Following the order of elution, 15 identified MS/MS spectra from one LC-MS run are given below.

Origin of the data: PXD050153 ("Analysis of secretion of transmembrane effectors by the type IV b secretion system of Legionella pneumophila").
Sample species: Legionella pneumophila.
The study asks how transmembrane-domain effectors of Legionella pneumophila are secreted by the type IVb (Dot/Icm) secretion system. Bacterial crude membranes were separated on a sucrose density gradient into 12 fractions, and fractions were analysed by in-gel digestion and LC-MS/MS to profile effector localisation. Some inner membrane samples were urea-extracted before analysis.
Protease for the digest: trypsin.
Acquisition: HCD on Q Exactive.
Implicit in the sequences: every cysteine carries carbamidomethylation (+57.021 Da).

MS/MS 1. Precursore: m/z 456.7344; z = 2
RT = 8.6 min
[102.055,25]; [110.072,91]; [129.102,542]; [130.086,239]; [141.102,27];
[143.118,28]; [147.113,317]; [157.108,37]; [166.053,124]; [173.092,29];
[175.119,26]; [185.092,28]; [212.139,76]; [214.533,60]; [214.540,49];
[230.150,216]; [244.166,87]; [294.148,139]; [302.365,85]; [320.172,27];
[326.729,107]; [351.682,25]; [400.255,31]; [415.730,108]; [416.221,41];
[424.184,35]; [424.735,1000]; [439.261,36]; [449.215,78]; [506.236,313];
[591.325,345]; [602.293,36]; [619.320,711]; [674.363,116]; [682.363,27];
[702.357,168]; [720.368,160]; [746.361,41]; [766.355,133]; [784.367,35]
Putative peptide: RYEGIM(ox)K
Certainty: 99%
Marked peaks: 424.735 -> precursor-CH4SO++, 619.320 -> b5, 129.102 -> y1-H2O, 591.325 -> a5, 147.113 -> y1, 506.236 -> b4, 130.086 -> y1-NH3, 230.150 -> y2-CH4SO, 702.357 -> b6-CH4SO, 294.148 -> y2, 766.355 -> b6, 449.215 -> b3, 602.293 -> b5-NH3, 400.255 -> y4-CH4SO, 320.172 -> b2, 102.055 -> E immonium

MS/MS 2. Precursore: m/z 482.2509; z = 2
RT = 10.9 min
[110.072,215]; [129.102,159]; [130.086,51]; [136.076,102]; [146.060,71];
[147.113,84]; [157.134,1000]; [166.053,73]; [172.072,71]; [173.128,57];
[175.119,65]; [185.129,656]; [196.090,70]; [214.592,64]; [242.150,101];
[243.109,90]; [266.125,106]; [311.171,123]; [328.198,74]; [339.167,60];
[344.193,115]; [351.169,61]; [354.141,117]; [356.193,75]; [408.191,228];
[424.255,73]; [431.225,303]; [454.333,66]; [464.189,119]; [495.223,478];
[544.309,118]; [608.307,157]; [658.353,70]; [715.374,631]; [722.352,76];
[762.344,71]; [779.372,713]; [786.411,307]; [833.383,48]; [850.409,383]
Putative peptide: LAGNLSGGM(ox)K
Certainty: 99%
Marked peaks: 157.134 -> a2, 779.372 -> y8, 185.129 -> b2, 715.374 -> y8-CH4SO, 495.223 -> y5, 850.409 -> y9, 786.411 -> y9-CH4SO, 431.225 -> y5-CH4SO, 408.191 -> y4, 129.102 -> y1-H2O, 608.307 -> y6, 544.309 -> y6-CH4SO, 344.193 -> y4-CH4SO, 242.150 -> b3, 243.109 -> internal AGN, 147.113 -> y1, 722.352 -> y7, 356.193 -> b4, 328.198 -> a4, 172.072 -> internal GN, 762.344 -> y8-NH3, 658.353 -> y7-CH4SO, 351.169 -> y3, 339.167 -> b4-NH3, 130.086 -> y1-NH3, 833.383 -> y9-NH3

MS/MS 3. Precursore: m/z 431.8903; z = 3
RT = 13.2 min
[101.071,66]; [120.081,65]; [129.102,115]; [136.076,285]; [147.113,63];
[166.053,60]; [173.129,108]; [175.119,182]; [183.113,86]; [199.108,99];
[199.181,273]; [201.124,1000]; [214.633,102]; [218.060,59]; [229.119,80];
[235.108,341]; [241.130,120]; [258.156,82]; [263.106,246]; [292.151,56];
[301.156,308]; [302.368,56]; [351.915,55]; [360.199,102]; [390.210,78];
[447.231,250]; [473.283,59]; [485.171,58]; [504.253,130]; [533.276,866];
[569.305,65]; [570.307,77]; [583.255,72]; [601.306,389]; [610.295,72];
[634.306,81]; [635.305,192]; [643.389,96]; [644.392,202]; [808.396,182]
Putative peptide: DLTRPTYSQGR
Certainty: 99%
Marked peaks: 201.124 -> a2, 533.276 -> y9++, 136.076 -> Y immonium, 447.231 -> y4, 808.396 -> y7, 175.119 -> y1, 360.199 -> y3, 199.108 -> internal PT, 258.156 -> internal TR, 229.119 -> b2, 610.295 -> y5, 101.071 -> Q immonium

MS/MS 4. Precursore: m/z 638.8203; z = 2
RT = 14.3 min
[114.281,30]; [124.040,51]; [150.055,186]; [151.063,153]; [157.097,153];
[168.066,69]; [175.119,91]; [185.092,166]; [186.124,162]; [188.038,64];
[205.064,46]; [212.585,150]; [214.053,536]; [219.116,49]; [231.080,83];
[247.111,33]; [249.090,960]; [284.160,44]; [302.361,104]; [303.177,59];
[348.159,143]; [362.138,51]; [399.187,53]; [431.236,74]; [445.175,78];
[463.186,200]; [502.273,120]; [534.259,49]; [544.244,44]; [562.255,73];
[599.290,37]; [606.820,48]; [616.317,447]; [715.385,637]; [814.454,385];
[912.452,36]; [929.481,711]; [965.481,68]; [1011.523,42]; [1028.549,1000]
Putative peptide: TM(ox)VDVVNAQQR
Certainty: 99%
Marked peaks: 1028.549 -> y9, 249.090 -> b2, 929.481 -> y8, 715.385 -> y6, 616.317 -> y5, 814.454 -> y7, 463.186 -> b4, 185.092 -> b2-CH4SO, 348.159 -> b3, 502.273 -> y4, 175.119 -> y1, 231.080 -> b2-H2O, 445.175 -> b4-H2O, 431.236 -> y3, 562.255 -> b5, 303.177 -> y2, 399.187 -> b4-CH4SO, 362.138 -> internal M(ox)VD, 534.259 -> a5, 219.116 -> internal M(ox)V-CO, 606.820 -> precursor-CH4SO++, 544.244 -> b5-H2O, 284.160 -> b3-CH4SO, 1011.523 -> y9-NH3, 599.290 -> y5-NH3, 912.452 -> y8-NH3, 247.111 -> internal M(ox)V

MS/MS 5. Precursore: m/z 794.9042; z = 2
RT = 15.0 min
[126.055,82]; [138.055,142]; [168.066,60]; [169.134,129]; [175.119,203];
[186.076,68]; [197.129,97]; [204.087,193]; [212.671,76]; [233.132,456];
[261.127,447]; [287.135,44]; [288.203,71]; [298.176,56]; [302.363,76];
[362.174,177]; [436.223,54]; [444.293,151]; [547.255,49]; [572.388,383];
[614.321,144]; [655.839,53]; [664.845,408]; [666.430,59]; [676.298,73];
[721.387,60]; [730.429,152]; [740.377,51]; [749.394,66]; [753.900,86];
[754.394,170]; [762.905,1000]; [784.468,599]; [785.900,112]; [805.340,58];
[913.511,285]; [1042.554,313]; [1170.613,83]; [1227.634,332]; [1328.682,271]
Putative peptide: M(ox)LTGQEEPDKGVIR
Certainty: 99%
Marked peaks: 762.905 -> precursor-CH4SO++, 784.468 -> y7, 233.132 -> a2, 261.127 -> b2, 664.845 -> y12++, 572.388 -> y5, 1227.634 -> y11, 1042.554 -> y9, 913.511 -> y8, 1328.682 -> y12, 175.119 -> y1, 362.174 -> b3, 444.293 -> y4, 614.321 -> y11++, 785.900 -> precursor-H2O++, 197.129 -> b2-CH4SO, 1170.613 -> y10, 676.298 -> b6, 288.203 -> y2, 721.387 -> y13++, 805.340 -> b7, 298.176 -> b3-CH4SO, 655.839 -> y12-H2O++, 547.255 -> b5, 287.135 -> internal TGQ

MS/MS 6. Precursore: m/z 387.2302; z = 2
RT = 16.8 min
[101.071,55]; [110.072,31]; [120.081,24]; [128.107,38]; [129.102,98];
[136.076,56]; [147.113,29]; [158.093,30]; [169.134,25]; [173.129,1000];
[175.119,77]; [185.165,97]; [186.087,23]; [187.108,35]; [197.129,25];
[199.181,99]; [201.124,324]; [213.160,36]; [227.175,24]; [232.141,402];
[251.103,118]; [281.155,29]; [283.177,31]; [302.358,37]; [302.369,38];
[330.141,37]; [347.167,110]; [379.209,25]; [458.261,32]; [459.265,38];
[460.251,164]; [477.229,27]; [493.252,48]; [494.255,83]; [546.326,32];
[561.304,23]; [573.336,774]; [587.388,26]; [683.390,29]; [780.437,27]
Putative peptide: TVLIDGR
Certainty: 99%
Marked peaks: 173.129 -> a2, 573.336 -> y5, 232.141 -> y2, 201.124 -> b2, 460.251 -> y4, 347.167 -> y3, 199.181 -> internal LI-CO, 185.165 -> internal VL-CO, 175.119 -> y1, 330.141 -> y3-NH3, 213.160 -> internal VL, 158.093 -> y1-NH3, 227.175 -> internal LI

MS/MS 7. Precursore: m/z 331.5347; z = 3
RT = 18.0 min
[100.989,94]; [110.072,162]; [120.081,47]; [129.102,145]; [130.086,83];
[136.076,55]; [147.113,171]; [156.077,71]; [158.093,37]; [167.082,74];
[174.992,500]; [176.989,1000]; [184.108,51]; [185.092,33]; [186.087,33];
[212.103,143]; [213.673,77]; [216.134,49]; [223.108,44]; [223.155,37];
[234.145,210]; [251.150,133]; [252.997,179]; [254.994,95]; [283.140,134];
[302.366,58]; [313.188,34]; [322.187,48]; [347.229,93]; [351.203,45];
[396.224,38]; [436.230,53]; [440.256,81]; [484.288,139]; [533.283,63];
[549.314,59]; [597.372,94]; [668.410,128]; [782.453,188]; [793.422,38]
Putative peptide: IPNAIHLSK
Certainty: 99%
Marked peaks: 234.145 -> y2, 782.453 -> y7, 147.113 -> y1, 110.072 -> H immonium, 129.102 -> y1-H2O, 484.288 -> y4, 283.140 -> internal PNA, 668.410 -> y6, 597.372 -> y5, 347.229 -> y3, 130.086 -> y1-NH3, 440.256 -> y8++, 533.283 -> internal PNAIH, 436.230 -> internal NAIH, 216.134 -> y2-H2O, 322.187 -> internal AIH, 396.224 -> b4

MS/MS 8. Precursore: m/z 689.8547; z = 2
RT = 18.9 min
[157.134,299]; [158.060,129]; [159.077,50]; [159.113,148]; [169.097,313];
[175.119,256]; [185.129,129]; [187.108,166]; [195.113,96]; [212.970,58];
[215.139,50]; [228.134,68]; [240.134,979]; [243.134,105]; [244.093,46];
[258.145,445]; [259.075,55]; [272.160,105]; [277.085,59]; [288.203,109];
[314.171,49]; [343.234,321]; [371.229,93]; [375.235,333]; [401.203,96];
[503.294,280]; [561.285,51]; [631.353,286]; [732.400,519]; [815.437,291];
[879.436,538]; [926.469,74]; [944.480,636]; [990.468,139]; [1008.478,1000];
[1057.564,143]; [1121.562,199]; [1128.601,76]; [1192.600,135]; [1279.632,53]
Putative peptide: VSAIEM(ox)TQQSLR
Certainty: 99%
Marked peaks: 1008.478 -> y8, 240.134 -> b3-H2O, 944.480 -> y8-CH4SO, 879.436 -> y7, 732.400 -> y6, 258.145 -> b3, 375.235 -> y3, 343.234 -> a4, 169.097 -> b2-H2O, 157.134 -> internal AI-CO, 815.437 -> y7-CH4SO, 631.353 -> y5, 503.294 -> y4, 175.119 -> y1, 1121.562 -> y9, 187.108 -> b2, 159.113 -> a2, 1057.564 -> y9-CH4SO, 990.468 -> y8-H2O, 1192.600 -> y10, 185.129 -> internal AI, 288.203 -> y2, 243.134 -> internal IE, 272.160 -> internal SAI, 401.203 -> internal SAIE, 371.229 -> b4, 1128.601 -> y10-CH4SO, 277.085 -> internal EM(ox), 259.075 -> internal EM(ox)-H2O, 1279.632 -> y11, 561.285 -> y9++, 159.077 -> internal SA, 215.139 -> internal IE-CO, 314.171 -> internal AIE

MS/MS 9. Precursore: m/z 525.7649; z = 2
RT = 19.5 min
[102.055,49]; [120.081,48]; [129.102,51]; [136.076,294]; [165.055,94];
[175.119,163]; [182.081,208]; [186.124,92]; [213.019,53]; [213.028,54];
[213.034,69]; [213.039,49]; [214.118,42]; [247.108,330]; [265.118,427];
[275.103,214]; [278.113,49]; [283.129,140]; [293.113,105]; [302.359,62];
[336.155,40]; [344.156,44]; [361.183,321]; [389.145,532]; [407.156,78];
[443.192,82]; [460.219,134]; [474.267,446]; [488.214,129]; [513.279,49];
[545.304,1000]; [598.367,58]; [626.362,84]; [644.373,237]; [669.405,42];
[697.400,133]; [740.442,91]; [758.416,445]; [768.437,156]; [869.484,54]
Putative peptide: EYNVALGER
Certainty: 99%
Marked peaks: 545.304 -> y5, 389.145 -> b3-H2O, 474.267 -> y4, 758.416 -> y7, 265.118 -> a2, 361.183 -> y3, 136.076 -> Y immonium, 644.373 -> y6, 275.103 -> b2-H2O, 175.119 -> y1, 488.214 -> b4-H2O, 293.113 -> b2, 186.124 -> internal NV-CO, 626.362 -> y6-H2O, 407.156 -> b3, 278.113 -> internal YN, 102.055 -> a1, 344.156 -> y3-NH3, 214.118 -> internal NV

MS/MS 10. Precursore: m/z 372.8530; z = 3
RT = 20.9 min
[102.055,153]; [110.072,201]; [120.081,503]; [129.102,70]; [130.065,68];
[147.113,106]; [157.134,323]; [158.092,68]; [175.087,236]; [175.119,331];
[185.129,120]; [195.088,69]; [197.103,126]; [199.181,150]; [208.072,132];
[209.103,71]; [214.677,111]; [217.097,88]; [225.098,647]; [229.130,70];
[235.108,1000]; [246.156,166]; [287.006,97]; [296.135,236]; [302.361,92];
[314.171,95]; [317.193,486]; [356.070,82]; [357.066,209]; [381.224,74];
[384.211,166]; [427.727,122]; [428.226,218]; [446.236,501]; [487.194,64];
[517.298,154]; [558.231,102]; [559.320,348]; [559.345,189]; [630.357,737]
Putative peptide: DFSHAIEAAR
Certainty: 99%
Marked peaks: 235.108 -> a2, 630.357 -> y6, 225.098 -> internal SH, 120.081 -> F immonium, 446.236 -> y4, 317.193 -> y3, 559.320 -> y5, 175.119 -> y1, 157.134 -> internal AI-CO, 296.135 -> internal SHA, 428.226 -> y4-H2O, 110.072 -> H immonium, 246.156 -> y2, 384.211 -> y7++, 102.055 -> E immonium, 197.103 -> internal SH-CO, 427.727 -> y8++, 185.129 -> internal AI, 558.231 -> b5, 314.171 -> internal AIE, 209.103 -> internal HA, 229.130 -> y2-NH3, 158.092 -> y1-NH3, 487.194 -> b4

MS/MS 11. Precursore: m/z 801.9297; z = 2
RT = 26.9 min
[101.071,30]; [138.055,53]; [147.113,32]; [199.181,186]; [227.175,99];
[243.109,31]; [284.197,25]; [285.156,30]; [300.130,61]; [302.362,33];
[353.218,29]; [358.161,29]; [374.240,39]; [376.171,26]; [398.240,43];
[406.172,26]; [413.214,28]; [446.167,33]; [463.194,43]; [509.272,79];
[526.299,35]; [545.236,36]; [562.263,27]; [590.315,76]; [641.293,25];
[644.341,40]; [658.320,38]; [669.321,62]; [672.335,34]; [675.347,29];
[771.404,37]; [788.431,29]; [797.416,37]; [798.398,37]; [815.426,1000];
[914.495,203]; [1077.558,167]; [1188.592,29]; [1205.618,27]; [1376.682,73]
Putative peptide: LLGNQYVPQSENLK
Certainty: 99%
Marked peaks: 815.426 -> y7, 914.495 -> y8, 199.181 -> a2, 1077.558 -> y9, 227.175 -> b2, 509.272 -> b5-NH3, 590.315 -> y5, 1376.682 -> y12, 669.321 -> internal PQSENL, 300.130 -> internal GNQ, 398.240 -> b4, 463.194 -> internal GNQY, 374.240 -> y3, 771.404 -> b7-NH3, 798.398 -> y7-NH3, 797.416 -> y7-H2O, 526.299 -> b5, 672.335 -> b6-NH3, 147.113 -> y1, 243.109 -> internal NQ, 101.071 -> Q immonium, 285.156 -> internal LGN, 788.431 -> b7, 1188.592 -> y10-NH3, 413.214 -> internal LGNQ, 1205.618 -> y10, 406.172 -> internal NQY, 284.197 -> b3

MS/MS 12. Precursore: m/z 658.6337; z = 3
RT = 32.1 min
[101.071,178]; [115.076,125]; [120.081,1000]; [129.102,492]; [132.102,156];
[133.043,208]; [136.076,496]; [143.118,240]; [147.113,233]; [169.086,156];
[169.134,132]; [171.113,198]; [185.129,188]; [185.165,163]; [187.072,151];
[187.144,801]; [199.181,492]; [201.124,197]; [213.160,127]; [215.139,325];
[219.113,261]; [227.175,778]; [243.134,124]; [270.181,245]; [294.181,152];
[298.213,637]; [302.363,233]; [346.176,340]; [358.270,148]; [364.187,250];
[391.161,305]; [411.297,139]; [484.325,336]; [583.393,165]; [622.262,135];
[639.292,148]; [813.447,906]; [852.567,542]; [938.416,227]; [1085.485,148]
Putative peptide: TIGSQELCFGNQCNAFK
Certainty: 90%
Marked peaks: 120.081 -> F immonium, 187.144 -> a2, 129.102 -> y1-H2O, 215.139 -> b2, 147.113 -> y1, 938.416 -> y8, 133.043 -> C(cam) immonium, 101.071 -> Q immonium, 294.181 -> y2, 639.292 -> y5, 1085.485 -> y9, 622.262 -> y5-NH3

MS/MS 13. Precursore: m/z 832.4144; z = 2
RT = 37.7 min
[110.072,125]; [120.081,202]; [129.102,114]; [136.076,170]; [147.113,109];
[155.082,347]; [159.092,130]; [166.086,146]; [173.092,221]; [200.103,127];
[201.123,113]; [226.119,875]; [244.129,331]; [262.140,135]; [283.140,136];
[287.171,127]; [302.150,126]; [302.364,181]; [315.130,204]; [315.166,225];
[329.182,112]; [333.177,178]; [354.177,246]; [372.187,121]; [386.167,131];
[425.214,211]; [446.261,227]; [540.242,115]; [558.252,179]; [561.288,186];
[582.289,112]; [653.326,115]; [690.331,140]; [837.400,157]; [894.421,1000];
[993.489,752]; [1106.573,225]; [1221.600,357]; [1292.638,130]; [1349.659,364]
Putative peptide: ATAAGADIVGFEDLADK
Certainty: 99%
Marked peaks: 894.421 -> y8, 226.119 -> b3-H2O, 993.489 -> y9, 1349.659 -> y13, 1221.600 -> y11, 155.082 -> b2-H2O, 244.129 -> b3, 354.177 -> b5-H2O, 446.261 -> y4, 315.166 -> b4, 1106.573 -> y10, 173.092 -> b2, 425.214 -> b6-H2O, 315.130 -> internal AGAD, 120.081 -> F immonium, 561.288 -> y5, 558.252 -> b7, 333.177 -> y3, 837.400 -> y7, 690.331 -> y6, 262.140 -> y2, 1292.638 -> y12, 287.171 -> a4, 200.103 -> internal AAG, 372.187 -> b5, 540.242 -> b7-H2O, 653.326 -> b8-H2O, 129.102 -> y1-H2O, 147.113 -> y1

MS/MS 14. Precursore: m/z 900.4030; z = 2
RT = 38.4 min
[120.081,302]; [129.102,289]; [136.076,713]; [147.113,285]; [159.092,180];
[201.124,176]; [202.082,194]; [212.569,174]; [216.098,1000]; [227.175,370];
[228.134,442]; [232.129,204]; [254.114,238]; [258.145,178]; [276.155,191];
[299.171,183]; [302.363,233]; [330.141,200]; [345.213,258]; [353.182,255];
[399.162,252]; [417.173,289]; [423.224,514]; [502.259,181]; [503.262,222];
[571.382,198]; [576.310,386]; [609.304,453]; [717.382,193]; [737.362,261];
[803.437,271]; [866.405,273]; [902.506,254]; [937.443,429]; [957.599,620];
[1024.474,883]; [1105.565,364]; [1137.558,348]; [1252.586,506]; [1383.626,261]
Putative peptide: TNNSMDLSAEQWFEK
Certainty: 99%
Marked peaks: 216.098 -> b2, 1024.474 -> y8, 423.224 -> y3, 1252.586 -> y10, 609.304 -> y4, 937.443 -> y7, 1137.558 -> y9, 120.081 -> F immonium, 129.102 -> y1-H2O, 417.173 -> b4, 147.113 -> y1, 866.405 -> y6, 737.362 -> y5, 1383.626 -> y11, 399.162 -> b4-H2O, 330.141 -> b3, 202.082 -> internal NS, 276.155 -> y2, 159.092 -> W immonium, 258.145 -> y2-H2O, 201.124 -> internal LS

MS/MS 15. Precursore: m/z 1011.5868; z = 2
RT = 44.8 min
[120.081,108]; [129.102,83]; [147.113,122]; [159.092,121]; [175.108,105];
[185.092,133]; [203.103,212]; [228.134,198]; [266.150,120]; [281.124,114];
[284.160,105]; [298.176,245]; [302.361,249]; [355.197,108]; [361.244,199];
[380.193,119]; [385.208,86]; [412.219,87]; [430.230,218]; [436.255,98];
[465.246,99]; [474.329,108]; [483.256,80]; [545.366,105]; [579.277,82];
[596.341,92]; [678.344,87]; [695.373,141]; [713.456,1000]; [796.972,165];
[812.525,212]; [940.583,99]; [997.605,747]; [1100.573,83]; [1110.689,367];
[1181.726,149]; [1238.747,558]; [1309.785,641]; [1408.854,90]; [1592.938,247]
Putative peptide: TTINPSVAGALGQVPAALTIK
Certainty: 99%
Marked peaks: 713.456 -> y7, 997.605 -> y10, 1309.785 -> y14, 1238.747 -> y13, 1110.689 -> y11, 1592.938 -> y17, 298.176 -> b3-H2O, 430.230 -> b4, 203.103 -> b2, 812.525 -> y8, 361.244 -> y3, 228.134 -> internal IN, 796.972 -> y17++, 1181.726 -> y12, 695.373 -> b7-H2O, 185.092 -> b2-H2O, 147.113 -> y1, 266.150 -> internal PSV-H2O, 474.329 -> y4, 355.197 -> internal PSVA, 284.160 -> internal PSV, 545.366 -> y5, 175.108 -> a2, 940.583 -> y9, 1408.854 -> y15, 412.219 -> b4-H2O, 129.102 -> y1-H2O, 483.256 -> internal PSVAGA